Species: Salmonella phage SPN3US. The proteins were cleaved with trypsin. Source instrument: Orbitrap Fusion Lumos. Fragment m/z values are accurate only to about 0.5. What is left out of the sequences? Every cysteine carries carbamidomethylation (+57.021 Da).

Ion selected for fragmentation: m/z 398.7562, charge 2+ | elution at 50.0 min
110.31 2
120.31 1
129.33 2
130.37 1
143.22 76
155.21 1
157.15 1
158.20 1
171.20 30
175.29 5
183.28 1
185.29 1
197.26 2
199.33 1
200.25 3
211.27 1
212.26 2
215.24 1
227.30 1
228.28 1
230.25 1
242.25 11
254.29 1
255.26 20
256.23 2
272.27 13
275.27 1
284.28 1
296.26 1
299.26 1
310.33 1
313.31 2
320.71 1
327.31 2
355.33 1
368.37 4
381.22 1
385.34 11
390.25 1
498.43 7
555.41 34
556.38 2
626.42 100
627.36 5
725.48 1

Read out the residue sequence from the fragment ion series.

With a charge of 2+, the precursor at m/z 398.7562 amounts to 795.498 Da as a neutral molecule.

y-ion series, C-terminus onward, starting at 19.018 (water plus a proton):
y1 175.29: +156.27 = R
y2 272.27: +96.98 = P
y3 385.34: +113.07 = L/I
y4 498.43: +113.09 = L/I
y5 555.41: +56.98 = G
y6 626.42: +71.01 = A
Last y -> MH+ (whole peptide): 170.09 = a gap that could be A + V, or G + L/I

The b ladder begins at 1.007 (a proton) and is read from the N-terminus:
b2 171.20: +170.19 = a gap that could be A + V, or G + L/I
b3 242.25: +71.05 = A

From these steps alone: (170.19 Da)AGLLPR. I and L are not distinguished.

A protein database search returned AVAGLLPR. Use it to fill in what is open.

- AV: calculated 170.106, observed 170.19
Total: 795.497 Da calculated, 795.498 Da from the precursor.

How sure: firm, 99%
Assignments:
mz,ion
175.29,y1+ +R
272.27,y2+ +P
385.34,y3+ +L
498.43,y4+ +L
555.41,y5+ +G
626.42,y6+ +A
171.20,b2+ +AV
242.25,b3+ +A
255.26,y2-NH3+
368.37,y3-NH3+
143.22,a2+
556.38,y5+ isotope
627.36,y6+ isotope